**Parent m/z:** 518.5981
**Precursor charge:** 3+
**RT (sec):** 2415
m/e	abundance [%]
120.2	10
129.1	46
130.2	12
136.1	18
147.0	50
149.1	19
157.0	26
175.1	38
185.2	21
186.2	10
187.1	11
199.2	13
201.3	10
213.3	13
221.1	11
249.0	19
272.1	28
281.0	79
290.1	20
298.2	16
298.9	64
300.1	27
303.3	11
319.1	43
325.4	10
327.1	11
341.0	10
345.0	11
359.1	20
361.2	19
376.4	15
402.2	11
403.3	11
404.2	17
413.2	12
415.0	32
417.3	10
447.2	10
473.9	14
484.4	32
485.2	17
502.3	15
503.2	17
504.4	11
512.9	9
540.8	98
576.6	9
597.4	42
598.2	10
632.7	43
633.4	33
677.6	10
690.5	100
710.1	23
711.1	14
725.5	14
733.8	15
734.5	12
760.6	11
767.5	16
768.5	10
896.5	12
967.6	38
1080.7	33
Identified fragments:
129.1	y1-H2O
136.1	Imm-Y
147.0	y1 or a2
157.0	b2-H2O
175.1	b2
272.1	b3-H2O
290.1	b3
319.1	y3
361.2	b4
484.4	y8(2+)
512.9	precursor-H2O(3+)
540.8	y9(2+)
597.4	y10(2+)
632.7	y11(2+)
690.5	y12(2+)
733.8	y13(2+)
767.5	y6
896.5	y7
967.6	y8
1080.7	y9
Proposed sequence: SSDAILAEYRETAK (confidence 0.99)
Mods: none | Formula: C66H108N18O25 | Share of listed intensity explained: 49% | Bond coverage: 9 of 13 | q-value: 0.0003 | Precursor neutral mass: 1552.772 Da

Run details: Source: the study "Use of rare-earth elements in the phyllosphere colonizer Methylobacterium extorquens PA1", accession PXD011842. The origin of the sample is Methylorubrum extorquens PA1. Sample conditions: strain: PA1; material: bacterial cells. The enzyme used for digestion was trypsin. Acquisition: HCD on Orbitrap Fusion. Fragment masses are of low resolution, good to about 0.5 m/z.